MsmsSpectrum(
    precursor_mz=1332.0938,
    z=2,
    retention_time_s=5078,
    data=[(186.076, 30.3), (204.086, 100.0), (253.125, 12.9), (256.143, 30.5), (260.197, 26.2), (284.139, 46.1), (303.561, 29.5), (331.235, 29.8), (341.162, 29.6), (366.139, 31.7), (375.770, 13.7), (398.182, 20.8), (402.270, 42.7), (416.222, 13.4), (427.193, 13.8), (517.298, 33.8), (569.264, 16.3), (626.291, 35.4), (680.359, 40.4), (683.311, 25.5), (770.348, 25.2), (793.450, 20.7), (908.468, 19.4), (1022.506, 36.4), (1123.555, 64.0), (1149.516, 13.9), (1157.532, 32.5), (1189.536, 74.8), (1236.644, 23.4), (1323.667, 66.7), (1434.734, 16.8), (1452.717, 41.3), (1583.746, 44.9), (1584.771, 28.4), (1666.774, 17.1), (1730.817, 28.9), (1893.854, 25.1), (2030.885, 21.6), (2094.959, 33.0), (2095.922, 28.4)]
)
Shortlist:
1. VADPWGGSYM(ox)MESLTNDIYDAALK, 0.85
2. VADPWGGSYMM(ox)ESLTNDIYDAALK, 0.05
Positional isomers that this scan does not fully resolve.
Theoretical neutral mass: 2662.1931 Da
Mass error: -7.5 ppm
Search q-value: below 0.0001
Protein: Methylmalonyl-CoA mutase, mitochondrial (MMUT, Q9GK13)
Residues: 421-444
Protein's organism: Bos taurus
Precursor neutral mass: 2662.173 Da
Residues the ladder does not order: V1-D3, P4-W5, L23-K24
Interpreted peaks under the best match: 256.143 [int(PW-CO)], 260.197 [y2], 284.139 [int(PW)], 331.235 [y3], 341.162 [int(PWG)], 398.182 [int(PWGG)], 402.270 [y4], 517.298 [y5], 569.264 [b5], 626.291 [b6], 680.359 [y6], 683.311 [b7], 770.348 [b8], 793.450 [y7], 908.468 [y8], 1022.506 [y9], 1123.555 [y10], 1157.532 [y21-CH4SO 2+], 1189.536 [y21 2+], 1236.644 [y11], 1323.667 [y12], 1452.717 [y13], 1583.746 [y14], 1730.817 [y15], 1893.854 [y16], 2094.959 [y19]

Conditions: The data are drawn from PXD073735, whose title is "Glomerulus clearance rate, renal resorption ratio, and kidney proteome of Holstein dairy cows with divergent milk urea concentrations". The sample analysed here came from Bos taurus. Protease for the digest: trypsin. Instrument | Q Exactive HF.